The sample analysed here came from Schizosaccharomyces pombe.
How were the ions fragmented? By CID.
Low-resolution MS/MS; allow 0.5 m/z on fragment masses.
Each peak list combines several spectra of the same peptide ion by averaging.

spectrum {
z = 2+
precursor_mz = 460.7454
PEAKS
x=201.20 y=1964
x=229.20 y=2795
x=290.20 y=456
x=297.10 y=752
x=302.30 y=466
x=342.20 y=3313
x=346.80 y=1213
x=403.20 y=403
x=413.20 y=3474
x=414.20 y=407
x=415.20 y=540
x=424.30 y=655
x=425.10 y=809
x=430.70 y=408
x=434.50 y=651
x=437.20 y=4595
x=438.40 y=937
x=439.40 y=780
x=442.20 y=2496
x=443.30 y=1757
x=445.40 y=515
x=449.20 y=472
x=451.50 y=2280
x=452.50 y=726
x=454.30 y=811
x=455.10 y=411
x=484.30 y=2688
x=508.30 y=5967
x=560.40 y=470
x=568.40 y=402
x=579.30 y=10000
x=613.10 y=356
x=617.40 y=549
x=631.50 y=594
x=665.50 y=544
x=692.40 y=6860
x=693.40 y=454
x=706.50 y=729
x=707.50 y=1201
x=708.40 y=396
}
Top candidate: DLLAAFDR (99%)
Modified residues: none; Formula: C41H65N11O13; Monoisotopic mass: 919.4763 Da; Intensity explained: 70%; Cleavages seen: 5 of 7; Protein match: Endoribonuclease ysh1 (ysh1, O13794); Location: 134-141; Protein's organism: Schizosaccharomyces pombe; Order not shown by the fragments: D1-L2, D7-R8
Ion assignments:
m/z 201.20: a2
m/z 229.20: b2
m/z 290.20: y2
m/z 342.20: b3
m/z 346.80: y6^2
m/z 413.20: b4
m/z 414.20: b4 13C
m/z 437.20: y3
m/z 438.40: y3 13C
m/z 484.30: b5
m/z 508.30: y4
m/z 579.30: y5
m/z 631.50: b6
m/z 692.40: y6
m/z 693.40: y6 13C